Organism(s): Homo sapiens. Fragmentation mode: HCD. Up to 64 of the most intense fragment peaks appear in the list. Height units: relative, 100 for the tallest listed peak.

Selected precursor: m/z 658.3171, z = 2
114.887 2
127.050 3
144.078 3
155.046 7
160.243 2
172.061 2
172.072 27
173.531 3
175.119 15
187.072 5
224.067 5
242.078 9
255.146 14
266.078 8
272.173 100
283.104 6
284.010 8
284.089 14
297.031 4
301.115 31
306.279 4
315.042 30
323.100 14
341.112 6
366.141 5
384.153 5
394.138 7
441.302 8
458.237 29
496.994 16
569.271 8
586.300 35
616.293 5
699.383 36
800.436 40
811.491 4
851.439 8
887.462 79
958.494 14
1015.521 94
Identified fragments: y1 +R 175.119, y2 +P 272.173, y4 +GE 458.237, y5 +Q 586.300, y6 +L 699.383, y7 +T 800.436, y8 +S 887.462, y9 +A 958.494, y10 +G 1015.521, b2 +NG 172.072, b3 +E 301.115, y2-NH3 255.146, y5-NH3 569.271, b2-NH3 155.046, b3-H2O 283.104, b3-NH3 284.089, b4-NH3 341.112, a2 144.078, int. GE 187.072
Possible identities:
1. NGEGASTLQGEPR | 0.99
PTMs: none | Elemental formula: C52H86N18O22 | Theoretical neutral mass: 1314.6164 Da | Mass error: +2.5 ppm | Explained intensity: 79% | Species: Homo sapiens | Observed mass: 1314.620 Da